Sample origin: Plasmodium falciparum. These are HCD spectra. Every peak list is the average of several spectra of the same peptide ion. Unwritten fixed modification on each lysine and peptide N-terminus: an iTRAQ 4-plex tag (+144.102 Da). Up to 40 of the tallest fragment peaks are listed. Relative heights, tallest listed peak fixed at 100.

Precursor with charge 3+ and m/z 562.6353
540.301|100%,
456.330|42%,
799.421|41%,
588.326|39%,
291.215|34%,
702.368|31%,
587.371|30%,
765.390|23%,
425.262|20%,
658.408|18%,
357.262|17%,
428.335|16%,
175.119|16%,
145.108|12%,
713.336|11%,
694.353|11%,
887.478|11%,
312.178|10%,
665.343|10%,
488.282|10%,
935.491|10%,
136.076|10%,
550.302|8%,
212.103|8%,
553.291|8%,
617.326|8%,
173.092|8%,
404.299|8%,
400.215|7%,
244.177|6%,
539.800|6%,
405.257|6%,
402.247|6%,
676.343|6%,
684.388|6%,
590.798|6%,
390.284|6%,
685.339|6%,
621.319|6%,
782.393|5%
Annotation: 175.119: y1 +R; 312.178: y2 +H; 425.262: y3 +L; 588.326: y4 +Y; 702.368: y5 +N; 799.421: y6 +P; 400.215: y6++; 244.177: b1 +V; 357.262: b2 +L; 456.330: b3 +V; 587.371: b4 +M; 658.408: b5 +A; 887.478: b7 +ND; 685.339: y5-NH3; 782.393: y6-NH3; 428.335: a3; 212.103: int(PN); 136.076: immonium Y; 145.108: whole tag
Top hit: VLVMANDPNYLHR
Confidence: 0.99
Modifications: only the fixed ones
Chemical formula: C72[13C]3H120N21[15N]O20S